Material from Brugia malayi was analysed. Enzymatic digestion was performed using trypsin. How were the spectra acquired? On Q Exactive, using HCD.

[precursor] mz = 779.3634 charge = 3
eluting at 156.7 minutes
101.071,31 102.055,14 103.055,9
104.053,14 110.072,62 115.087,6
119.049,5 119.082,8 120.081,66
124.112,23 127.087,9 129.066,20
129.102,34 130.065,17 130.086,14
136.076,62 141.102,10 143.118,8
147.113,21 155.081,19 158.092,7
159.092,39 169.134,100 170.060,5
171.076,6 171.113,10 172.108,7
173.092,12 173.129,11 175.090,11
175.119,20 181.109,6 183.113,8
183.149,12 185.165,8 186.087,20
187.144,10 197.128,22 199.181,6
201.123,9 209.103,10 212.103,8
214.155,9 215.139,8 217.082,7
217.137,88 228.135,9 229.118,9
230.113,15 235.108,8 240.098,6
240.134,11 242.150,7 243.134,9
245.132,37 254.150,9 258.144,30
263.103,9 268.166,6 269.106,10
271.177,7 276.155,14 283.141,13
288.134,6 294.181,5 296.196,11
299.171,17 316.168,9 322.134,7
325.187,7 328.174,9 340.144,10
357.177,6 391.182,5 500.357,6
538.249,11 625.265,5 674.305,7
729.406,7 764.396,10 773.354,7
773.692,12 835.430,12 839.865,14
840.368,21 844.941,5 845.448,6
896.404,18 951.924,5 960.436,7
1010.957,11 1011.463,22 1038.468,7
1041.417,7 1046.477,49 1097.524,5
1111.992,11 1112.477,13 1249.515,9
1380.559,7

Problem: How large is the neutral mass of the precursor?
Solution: 2335.068 Da [(m/z − 1.00728) × 3].

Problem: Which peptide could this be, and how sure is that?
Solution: IMATQIGQIMHAMEQDFDEK - very strong, 99%

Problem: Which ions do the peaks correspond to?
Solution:
  101.071 immonium Q
  102.055 immonium E
  104.053 immonium M
  110.072 immonium H
  120.081 immonium F
  129.102 y1-18
  130.086 y1-17
  147.113 y1
  217.137 a2
  245.132 b2
  258.144 y2-18
  276.155 y2
  299.171 int QIG
  316.168 b3
  340.144 int MHA
  391.182 y3
  538.249 y4
  625.265 y10(2+)
  674.305 y17(3+)
  773.354 prec-18(3+)
  773.692 prec-17(3+)
  839.865 y14(2+)
  840.368 y14(2+) 13C
  896.404 y15(2+)
  951.924 y16-17(2+)
  960.436 y16(2+)
  1010.957 y17(2+)
  1011.463 y17(2+) 13C
  1041.417 y8
  1046.477 y18(2+)
  1111.992 y19(2+)
  1249.515 y10
  1380.559 y11